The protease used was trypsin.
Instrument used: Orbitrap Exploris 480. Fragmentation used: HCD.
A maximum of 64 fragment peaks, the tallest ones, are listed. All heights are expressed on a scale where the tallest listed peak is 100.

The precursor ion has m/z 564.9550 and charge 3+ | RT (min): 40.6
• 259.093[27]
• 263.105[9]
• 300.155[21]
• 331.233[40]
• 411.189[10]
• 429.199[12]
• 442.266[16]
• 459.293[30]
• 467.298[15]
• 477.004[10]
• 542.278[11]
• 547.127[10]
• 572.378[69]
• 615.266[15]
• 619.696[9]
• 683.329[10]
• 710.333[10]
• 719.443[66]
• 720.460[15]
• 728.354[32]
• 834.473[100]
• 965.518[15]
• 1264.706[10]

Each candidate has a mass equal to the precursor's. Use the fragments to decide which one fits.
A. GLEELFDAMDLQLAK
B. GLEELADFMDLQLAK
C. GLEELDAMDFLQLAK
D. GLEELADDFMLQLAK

Answer: C
Series b and y, matched ions: 6 for A, 8 for B, 10 for C and 8 for D.

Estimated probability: 0.99
Assigned peaks:
| m/z | ion |
|---|---|
| 259.093 | internal EE |
| 263.105 | internal DF |
| 300.155 | b3 |
| 331.233 | y3 |
| 411.189 | b4-H2O |
| 429.199 | b4 |
| 442.266 | y4-NH3 |
| 459.293 | y4 |
| 542.278 | b5 |
| 572.378 | y5 |
| 710.333 | b7-H2O |
| 719.443 | y6 |
| 728.354 | b7 |
| 834.473 | y7 |
| 965.518 | y8 |